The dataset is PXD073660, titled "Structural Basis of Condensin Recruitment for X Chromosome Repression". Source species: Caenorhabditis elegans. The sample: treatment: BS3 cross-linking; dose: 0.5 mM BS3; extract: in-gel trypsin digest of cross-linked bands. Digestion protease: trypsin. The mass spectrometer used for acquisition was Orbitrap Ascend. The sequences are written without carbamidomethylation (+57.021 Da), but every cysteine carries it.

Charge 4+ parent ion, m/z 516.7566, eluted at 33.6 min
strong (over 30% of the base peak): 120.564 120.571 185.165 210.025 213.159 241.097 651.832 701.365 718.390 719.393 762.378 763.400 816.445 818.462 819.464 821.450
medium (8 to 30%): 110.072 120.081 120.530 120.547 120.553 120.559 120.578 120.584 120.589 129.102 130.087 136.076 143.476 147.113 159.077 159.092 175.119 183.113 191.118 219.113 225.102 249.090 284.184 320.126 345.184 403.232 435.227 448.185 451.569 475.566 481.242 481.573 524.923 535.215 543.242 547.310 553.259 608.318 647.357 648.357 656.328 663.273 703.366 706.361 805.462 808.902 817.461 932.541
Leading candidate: M(ox)TAQSQVSW(ox)AHPEYIKR [50%]; alternatively M(ox)TAQSQVSWAH(ox)PEYIKR [15%]; alternatively M(ox)TAQSQVSWAHP(ox)EYIKR [10%]; alternatively other [25%]
The fragments leave the site open.
Observed mass: 2062.997 Da
Identified fragments for the first candidate:
mz,ion
175.119,y1
805.462,y6
403.232,y6²⁺
608.318,y9²⁺
651.832,y10²⁺
701.365,y11²⁺
808.902,y13²⁺
249.090,b2
320.126,b3
448.185,b4
535.215,b5
663.273,b6
110.072,immonium H
136.076,immonium Y
159.092,immonium W